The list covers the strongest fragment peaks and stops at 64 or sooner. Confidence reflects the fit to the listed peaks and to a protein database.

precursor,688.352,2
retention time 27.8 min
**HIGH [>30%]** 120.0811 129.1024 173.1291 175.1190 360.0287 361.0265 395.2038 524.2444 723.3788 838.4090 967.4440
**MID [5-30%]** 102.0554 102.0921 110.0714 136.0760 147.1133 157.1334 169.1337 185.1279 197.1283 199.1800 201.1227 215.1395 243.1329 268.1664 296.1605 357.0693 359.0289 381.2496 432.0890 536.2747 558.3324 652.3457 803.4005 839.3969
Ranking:
* [Gln->pyro-Glu]-QLALEDAKEGYR (90%)
Molecular formula: C60H94N16O21 | Bonds covered: 8 of 11 | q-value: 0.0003 | Protein: La-related protein 1 (LARP1, Q6PKG0) | Stretches of unproven order: Q1-A3, G10-Y11
Peak assignments: 102.0554 [immonium E], 136.0760 [immonium Y], 157.1334 [internal LA-CO], 175.1190 [y1], 185.1279 [internal LA], 197.1283 [a2], 215.1395 [internal LE-CO], 243.1329 [internal LE], 268.1664 [a3], 296.1605 [b3], 395.2038 [y3], 524.2444 [y4], 652.3457 [y5], 723.3788 [y6], 838.4090 [y7], 967.4440 [y8]

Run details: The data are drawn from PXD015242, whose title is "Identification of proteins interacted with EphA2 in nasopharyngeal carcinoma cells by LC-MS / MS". The sample originates from Homo sapiens. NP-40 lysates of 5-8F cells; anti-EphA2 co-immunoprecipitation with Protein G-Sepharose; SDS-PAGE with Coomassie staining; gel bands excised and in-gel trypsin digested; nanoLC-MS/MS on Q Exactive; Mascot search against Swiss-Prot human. Experimental condition: strain: 5-8F nasopharyngeal carcinoma cell line; material: cell lysate; health: nasopharyngeal carcinoma; extract: anti-EphA2 co-immunoprecipitate, SDS-PAGE in-gel tryptic digest. Cleavage enzyme: trypsin. Setup: Q Exactive, HCD.